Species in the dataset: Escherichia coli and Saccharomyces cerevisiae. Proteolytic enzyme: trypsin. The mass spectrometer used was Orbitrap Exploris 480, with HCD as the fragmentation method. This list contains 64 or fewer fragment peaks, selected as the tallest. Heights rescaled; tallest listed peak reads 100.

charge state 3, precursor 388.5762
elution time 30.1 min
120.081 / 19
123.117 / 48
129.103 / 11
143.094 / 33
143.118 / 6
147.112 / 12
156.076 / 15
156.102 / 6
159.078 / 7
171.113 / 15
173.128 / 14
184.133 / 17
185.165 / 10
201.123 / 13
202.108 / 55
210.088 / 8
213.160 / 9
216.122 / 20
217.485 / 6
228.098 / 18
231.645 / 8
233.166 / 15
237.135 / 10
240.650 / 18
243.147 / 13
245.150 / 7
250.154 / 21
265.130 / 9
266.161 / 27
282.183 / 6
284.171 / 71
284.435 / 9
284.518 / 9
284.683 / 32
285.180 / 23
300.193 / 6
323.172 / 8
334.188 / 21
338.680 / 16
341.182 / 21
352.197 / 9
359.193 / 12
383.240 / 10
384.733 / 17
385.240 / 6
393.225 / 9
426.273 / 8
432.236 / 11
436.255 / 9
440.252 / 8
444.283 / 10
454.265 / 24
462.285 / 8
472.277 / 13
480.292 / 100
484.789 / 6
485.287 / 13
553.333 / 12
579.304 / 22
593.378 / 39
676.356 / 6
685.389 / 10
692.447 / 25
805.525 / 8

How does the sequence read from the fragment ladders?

Precursor record: m/z 388.5762 | charge 3+ | neutral mass 1162.707 Da.

Here is the y series, read from the C-terminus and starting from water plus a proton (19.018):
y1 147.112: +128.094 = K
y2 284.171: +137.059 = H
y3 383.240: +99.069 = V
y4 480.292: +97.052 = P
y5 593.378: +113.086 = L/I
y6 692.447: +99.069 = V
y7 805.525: +113.078 = L/I
Beyond the last y ion, up to the whole peptide (MH+): 358.19 = a gap of unknown composition

b ladder (N-terminus first), start = proton (1.007):
b2 171.113: +170.106 = a gap, perhaps A + V, or G + L/I
b4 359.193: +188.080 = a gap, perhaps G + M, or S + T
b5 472.277: +113.084 = L/I

The steps fix [170.106][188.080]LVLPVHK, where a mass stands for residues that they leave open. Read L as L or I.

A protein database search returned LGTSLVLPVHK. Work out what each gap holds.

- LG: calculated 170.106, observed 170.106
- TS: calculated 188.080, observed 188.080
Whole peptide: calculated 1162.707 Da, measured 1162.707.

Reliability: very strong, 99%
Explained peaks:
147.11,y1
284.17,y2
383.24,y3
480.29,y4
240.65,y4 2+
593.38,y5
692.45,y6
805.53,y7
171.11,b2
359.19,b4
472.28,b5
129.10,y1-H2O
266.16,y2-H2O
462.29,y4-H2O
341.18,b4-H2O
454.27,b5-H2O
553.33,b6-H2O
143.12,a2
444.28,a5
282.18,SLV-H2O internal
300.19,SLV internal
334.19,PVH internal